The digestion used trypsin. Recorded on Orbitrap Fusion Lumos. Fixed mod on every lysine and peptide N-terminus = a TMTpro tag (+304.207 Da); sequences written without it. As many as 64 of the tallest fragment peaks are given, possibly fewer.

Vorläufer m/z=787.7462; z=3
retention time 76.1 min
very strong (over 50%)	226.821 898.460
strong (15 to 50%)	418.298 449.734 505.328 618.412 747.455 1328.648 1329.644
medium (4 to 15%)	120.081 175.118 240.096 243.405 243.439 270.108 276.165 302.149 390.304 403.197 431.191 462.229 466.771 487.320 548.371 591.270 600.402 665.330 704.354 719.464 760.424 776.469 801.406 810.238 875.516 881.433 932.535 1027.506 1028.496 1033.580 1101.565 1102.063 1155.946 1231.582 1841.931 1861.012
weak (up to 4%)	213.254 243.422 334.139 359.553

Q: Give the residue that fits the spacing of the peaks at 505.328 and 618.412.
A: The distance between the peaks is 113.084, which fits the residue mass of leucine or isoleucine (L/I), 113.084.

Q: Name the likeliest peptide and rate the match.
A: {"ISLEQGTPGFEPPLEGETR": 0.99}

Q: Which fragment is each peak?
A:
- y8, 898.460
- b3, 618.412
- y8++, 449.734
- y12 13C, 1329.644
- b4, 747.455
- y12, 1328.648
- b1, 418.298
- b2, 505.328
- int. PGF, 302.149
- y7, 801.406
- int. PGFE, 431.191
- y4, 462.229
- b6, 932.535
- b5, 875.516
- y9, 1027.506
- b7, 1033.580
- F immonium, 120.081
- y11, 1231.582
- y5, 591.270
- int. TPGF, 403.197
- y2, 276.165
- y1, 175.118
- b2-H2O, 487.320
- y8-NH3, 881.433
- a4, 719.464
- y6, 704.354
- a1, 390.304
- b3-H2O, 600.402
- int. GFE, 334.139

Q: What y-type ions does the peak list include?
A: y1, y2, y4, y5, y6, y7, y8, y9, y11 and y12.

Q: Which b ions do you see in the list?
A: b1, b2, b3, b4, b5, b6 and b7.

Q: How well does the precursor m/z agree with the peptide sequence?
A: We calculate m/z 787.7468, so the error is -0.7 ppm.